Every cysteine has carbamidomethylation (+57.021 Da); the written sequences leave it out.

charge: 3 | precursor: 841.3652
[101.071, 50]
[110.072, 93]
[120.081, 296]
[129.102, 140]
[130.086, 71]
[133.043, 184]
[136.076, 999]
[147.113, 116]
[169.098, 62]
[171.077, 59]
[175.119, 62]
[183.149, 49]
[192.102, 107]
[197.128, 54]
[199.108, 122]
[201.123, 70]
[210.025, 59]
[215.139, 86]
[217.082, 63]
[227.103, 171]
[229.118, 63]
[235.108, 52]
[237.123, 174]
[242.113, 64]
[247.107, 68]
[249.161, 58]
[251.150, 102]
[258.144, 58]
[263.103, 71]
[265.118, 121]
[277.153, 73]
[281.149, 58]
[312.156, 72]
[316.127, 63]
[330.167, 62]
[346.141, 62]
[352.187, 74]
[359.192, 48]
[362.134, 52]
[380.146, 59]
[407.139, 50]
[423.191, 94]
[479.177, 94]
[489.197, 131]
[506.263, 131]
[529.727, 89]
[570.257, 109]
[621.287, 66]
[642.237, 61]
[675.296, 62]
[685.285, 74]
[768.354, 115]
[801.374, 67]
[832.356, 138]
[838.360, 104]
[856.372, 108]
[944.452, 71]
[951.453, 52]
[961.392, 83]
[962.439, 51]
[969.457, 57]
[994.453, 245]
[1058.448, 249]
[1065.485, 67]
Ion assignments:
m/z 147.113: y1
m/z 423.191: y3
m/z 570.257: y4
m/z 685.285: y5
m/z 832.356: y6
m/z 961.392: y7
m/z 1058.448: y8
m/z 529.727: y8++
m/z 265.118: b2
m/z 380.146: b3
m/z 642.237: b5
m/z 856.372: b7
m/z 969.457: b8
m/z 129.102: y1-H2O
m/z 130.086: y1-NH3
m/z 258.144: y2-H2O
m/z 359.192: y3-CH4SO
m/z 506.263: y4-CH4SO
m/z 621.287: y5-CH4SO
m/z 768.354: y6-CH4SO
m/z 994.453: y8-CH4SO
m/z 1065.485: y9-CH4SO
m/z 247.107: b2-H2O
m/z 362.134: b3-H2O
m/z 838.360: b7-H2O
m/z 951.453: b8-H2O
m/z 237.123: a2
m/z 169.098: internal AP
m/z 197.128: internal TL-H2O
m/z 199.108: internal PE-CO
m/z 215.139: internal TL
m/z 217.082: internal TD
m/z 227.103: internal PE
m/z 235.108: internal DF-CO
m/z 249.161: internal IY-CO
m/z 263.103: internal DF
m/z 277.153: internal IY
m/z 312.156: internal DTL-H2O
m/z 330.167: internal DTL
m/z 479.177: internal TDFD
m/z 489.197: internal PEFD
m/z 120.081: imm F
m/z 133.043: imm C(cam)
m/z 136.076: imm Y
Potential peptides: {"YTDFDTLIYTCAPEFDFM[+15.9949]EK": "99%"}
Chemical formula: C115H160N22O38S2 | Theoretical neutral mass: 2521.0705 Da | Mass error: +1.3 ppm | Matched intensity: 80% | Bonds covered: 12 of 19 | Organism: Homo sapiens | Measured neutral mass: 2521.074 Da

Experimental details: The sample was obtained from Homo sapiens. The sample: material: ejaculated spermatozoa. The digesting enzyme was trypsin. MS/MS fragmentation: HCD.